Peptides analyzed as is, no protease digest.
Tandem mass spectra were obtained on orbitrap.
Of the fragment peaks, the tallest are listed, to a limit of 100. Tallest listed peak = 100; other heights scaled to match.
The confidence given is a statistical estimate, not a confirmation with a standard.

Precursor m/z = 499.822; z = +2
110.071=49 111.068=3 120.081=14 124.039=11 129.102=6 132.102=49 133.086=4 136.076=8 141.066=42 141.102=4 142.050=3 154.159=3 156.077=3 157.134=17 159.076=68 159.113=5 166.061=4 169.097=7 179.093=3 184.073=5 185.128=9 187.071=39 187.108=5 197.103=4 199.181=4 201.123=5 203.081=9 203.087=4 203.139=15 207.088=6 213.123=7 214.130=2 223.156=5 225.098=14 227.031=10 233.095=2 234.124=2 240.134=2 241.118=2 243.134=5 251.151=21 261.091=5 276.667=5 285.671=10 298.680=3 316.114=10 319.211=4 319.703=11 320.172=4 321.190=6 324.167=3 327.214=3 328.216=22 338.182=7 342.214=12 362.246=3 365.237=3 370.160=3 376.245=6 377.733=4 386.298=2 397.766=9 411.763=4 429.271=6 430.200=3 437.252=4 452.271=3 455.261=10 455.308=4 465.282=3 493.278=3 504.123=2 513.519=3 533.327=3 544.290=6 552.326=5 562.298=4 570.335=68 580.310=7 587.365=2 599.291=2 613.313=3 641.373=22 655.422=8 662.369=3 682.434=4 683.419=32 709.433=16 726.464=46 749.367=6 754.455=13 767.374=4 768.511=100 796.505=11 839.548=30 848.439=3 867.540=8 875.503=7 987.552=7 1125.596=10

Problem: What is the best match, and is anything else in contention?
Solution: GRLKDILAI [99%]

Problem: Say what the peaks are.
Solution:
768.511  a7
570.335  b5
132.102  y1
683.419  b6
839.548  a8
203.139  y2
342.214  b6++
796.505  b7
285.671  b5++
185.128  y2-H2O
867.540  b8
655.422  a6
276.667  b5-H2O++
552.326  b5-H2O
197.103  b2-NH3
455.308  b4
327.214  b3
214.130  b2

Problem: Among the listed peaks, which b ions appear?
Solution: b2, b3, b4, b5, b6, b7 and b8.

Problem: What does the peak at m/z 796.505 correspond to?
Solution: The annotation at m/z 796.505 is b7, which stands for the first 7 residues (GRLKDIL), charge 1+.

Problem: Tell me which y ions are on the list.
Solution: y1 and y2.